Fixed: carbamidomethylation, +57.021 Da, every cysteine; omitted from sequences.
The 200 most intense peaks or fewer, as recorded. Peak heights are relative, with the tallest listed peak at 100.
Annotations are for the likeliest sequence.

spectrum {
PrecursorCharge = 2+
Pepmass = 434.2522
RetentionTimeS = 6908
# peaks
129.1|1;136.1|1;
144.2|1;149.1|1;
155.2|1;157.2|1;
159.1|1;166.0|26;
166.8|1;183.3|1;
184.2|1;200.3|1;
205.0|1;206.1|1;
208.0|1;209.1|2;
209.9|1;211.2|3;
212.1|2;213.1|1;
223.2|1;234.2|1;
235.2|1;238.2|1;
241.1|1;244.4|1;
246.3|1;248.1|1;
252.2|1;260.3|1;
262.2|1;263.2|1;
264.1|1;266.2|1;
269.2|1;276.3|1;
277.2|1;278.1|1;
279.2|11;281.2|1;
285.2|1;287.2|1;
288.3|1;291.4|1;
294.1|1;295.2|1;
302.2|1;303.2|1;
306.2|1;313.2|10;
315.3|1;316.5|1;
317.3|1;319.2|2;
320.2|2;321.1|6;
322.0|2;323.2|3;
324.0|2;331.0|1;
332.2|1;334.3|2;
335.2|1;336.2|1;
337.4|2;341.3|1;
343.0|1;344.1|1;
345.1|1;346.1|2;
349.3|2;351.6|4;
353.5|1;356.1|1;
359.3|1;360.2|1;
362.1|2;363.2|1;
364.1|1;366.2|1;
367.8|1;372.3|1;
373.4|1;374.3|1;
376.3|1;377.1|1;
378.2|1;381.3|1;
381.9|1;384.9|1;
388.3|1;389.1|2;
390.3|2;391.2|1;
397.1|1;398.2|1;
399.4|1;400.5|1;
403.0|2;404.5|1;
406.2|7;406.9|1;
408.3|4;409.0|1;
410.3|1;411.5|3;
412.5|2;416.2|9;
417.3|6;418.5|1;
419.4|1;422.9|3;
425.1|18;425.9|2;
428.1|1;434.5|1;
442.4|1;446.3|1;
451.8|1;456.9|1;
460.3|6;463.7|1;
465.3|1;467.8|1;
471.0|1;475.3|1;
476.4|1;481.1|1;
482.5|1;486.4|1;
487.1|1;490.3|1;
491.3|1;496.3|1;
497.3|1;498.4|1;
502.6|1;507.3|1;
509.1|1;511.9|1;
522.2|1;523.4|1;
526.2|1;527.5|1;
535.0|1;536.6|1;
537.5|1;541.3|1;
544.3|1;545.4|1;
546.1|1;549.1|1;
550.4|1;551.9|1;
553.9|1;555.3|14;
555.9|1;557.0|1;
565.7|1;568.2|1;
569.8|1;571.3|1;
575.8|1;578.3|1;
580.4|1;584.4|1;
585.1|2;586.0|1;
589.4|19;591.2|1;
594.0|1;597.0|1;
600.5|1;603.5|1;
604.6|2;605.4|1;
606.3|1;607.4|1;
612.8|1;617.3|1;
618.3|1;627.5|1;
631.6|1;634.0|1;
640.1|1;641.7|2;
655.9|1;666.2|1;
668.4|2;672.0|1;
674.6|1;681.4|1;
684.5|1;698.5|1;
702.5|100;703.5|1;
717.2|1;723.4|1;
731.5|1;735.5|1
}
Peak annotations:
* 166.0 = y1
* 279.2 = y2
* 408.3 = y3
* 555.3 = y4
* 668.4 = y5
* 313.2 = b3
* 460.3 = b4
* 589.4 = b5
* 702.5 = b6
* 390.3 = y3-H2O
* 425.1 = parent-H2O^2
* 391.2 = y3-H2O 13C
* 703.5 = b6 13C
Likeliest peptide: KAIFELF [high, 98%]
Modified residues: none; Chemical formula: C44H66N8O10; Intensity explained: 54%; From protein: Nicotinate phosphoribosyltransferase (pncB, O32090); Position in protein: 35-41; Protein's organism: Bacillus subtilis; Observed mass: 866.490 Da; Termini: one end was not made by the enzyme; Order not shown by the fragments: K1-A2

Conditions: Biological source: Bacillus subtilis subsp. subtilis str. 168. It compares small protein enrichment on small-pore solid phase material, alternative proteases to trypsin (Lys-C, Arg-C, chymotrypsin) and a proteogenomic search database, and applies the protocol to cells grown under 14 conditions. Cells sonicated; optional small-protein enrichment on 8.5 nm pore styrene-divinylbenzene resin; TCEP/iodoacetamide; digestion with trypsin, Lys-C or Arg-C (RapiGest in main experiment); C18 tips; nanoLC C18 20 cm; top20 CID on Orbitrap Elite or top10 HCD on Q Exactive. Recorded for this sample: strain: 168 trp+; material: cells; extract: trypsin digest; method: LTQ Orbitrap Elite, CID. The protein sample was treated with trypsin for digestion. MS2 fragmentation method: CID. Fragments were measured at unit resolution, so match them within 0.5 m/z.